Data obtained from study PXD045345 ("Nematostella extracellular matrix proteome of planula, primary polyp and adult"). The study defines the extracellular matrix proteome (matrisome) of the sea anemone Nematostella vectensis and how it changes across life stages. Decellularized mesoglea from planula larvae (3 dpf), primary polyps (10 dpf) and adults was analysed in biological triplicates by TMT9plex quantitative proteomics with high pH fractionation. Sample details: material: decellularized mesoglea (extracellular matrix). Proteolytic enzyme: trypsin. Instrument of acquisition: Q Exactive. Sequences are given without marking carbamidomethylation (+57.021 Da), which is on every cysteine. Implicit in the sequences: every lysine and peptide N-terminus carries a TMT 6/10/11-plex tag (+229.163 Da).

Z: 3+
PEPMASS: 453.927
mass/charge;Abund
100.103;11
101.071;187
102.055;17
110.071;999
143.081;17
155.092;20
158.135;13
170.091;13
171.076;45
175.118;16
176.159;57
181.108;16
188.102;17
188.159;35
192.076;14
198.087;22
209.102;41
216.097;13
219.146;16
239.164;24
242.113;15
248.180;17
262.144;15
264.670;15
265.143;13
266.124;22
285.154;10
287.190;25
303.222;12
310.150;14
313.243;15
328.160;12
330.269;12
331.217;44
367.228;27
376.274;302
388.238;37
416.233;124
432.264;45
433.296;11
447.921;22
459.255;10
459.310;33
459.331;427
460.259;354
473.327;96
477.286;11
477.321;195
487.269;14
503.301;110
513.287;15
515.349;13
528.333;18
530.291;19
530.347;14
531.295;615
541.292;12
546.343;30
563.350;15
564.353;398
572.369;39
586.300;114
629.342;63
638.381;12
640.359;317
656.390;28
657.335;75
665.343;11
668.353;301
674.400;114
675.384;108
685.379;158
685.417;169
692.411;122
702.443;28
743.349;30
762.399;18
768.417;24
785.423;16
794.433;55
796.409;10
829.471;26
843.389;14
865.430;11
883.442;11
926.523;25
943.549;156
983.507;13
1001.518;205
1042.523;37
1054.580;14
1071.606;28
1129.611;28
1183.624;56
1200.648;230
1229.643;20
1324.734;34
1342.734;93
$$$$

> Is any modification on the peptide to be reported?
The answer is no.

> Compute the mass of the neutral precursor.
That works out to 1358.759 Da: (m/z − 1.00728) × 3.

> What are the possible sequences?
TEAHQSTK - 0.99

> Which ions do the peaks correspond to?
101.071 Imm-Q
102.055 Imm-E
110.071 Imm-H
181.108 int AH-CO
188.102 int QS-CO
198.087 int QS-H2O
209.102 int AH
216.097 int QS
239.164 y2++
266.124 int HQ
303.222 a1
331.217 b1
376.274 y1
432.264 a2
447.921 p-H2O+++
459.310 y2-H2O
460.259 b2
477.321 y2
503.301 a3
513.287 b3-H2O
531.295 b3
546.343 y3-H2O
564.353 y3
640.359 a4
668.353 b4
674.400 y4-H2O
675.384 y4-NH3
692.411 y4
768.417 a5
796.409 b5
829.471 y5
865.430 b6-H2O
883.442 b6

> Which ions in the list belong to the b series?
b1, b2, b3, b4, b5 and b6.